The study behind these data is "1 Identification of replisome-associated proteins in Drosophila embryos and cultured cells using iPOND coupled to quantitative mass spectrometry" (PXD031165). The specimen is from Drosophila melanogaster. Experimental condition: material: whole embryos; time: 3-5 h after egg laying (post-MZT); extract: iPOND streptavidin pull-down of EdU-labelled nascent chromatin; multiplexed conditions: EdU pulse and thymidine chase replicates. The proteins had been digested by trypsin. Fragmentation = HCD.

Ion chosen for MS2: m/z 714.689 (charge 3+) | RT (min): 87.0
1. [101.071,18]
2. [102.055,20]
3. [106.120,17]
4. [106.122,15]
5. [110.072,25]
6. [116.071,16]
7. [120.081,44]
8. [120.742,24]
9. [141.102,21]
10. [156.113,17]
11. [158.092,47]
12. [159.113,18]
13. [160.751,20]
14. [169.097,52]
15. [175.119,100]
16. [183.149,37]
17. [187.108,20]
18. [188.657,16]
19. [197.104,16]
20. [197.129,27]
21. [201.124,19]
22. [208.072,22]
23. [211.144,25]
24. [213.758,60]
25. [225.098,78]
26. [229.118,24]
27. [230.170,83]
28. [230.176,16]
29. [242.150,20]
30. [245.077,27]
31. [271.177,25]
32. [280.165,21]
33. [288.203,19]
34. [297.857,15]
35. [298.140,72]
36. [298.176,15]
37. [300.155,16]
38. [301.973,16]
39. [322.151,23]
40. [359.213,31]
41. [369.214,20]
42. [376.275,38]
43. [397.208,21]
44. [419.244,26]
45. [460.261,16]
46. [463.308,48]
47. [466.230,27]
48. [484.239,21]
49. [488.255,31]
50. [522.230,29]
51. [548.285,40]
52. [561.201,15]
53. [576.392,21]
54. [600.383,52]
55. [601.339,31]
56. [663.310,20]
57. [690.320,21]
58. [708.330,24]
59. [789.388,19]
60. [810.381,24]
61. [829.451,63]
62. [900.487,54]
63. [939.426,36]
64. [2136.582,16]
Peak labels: 175.119 -> y1, 288.203 -> y2, 419.244 -> y3, 548.285 -> y4, 663.310 -> y5, 810.381 -> y6, 939.426 -> y7, 225.098 -> b2, 322.151 -> b3, 522.230 -> b5, 708.330 -> b7, 158.092 -> y1-NH3, 271.177 -> y2-NH3, 690.320 -> b7-H2O, 789.388 -> b8-H2O, 197.104 -> a2, 280.165 -> internal PLS-H2O, 298.140 -> internal PAE, 298.176 -> internal PLS, 300.155 -> internal AEV, 397.208 -> internal PAEV, 484.239 -> internal PAEVS, 102.055 -> Imm-E, 110.072 -> Imm-H, 120.081 -> Imm-F
Sequences that fit:
1. SHPAEVSVPLSVEFDEMIR, probability 0.99
Chemical formula: C94H148N24O31S
Calculated monoisotopic mass: 2141.0463 Da
Backbone bonds with an ion: 11 of 18
Order not shown by the fragments: S1-H2, A4-E5, V6-S7, V8-V12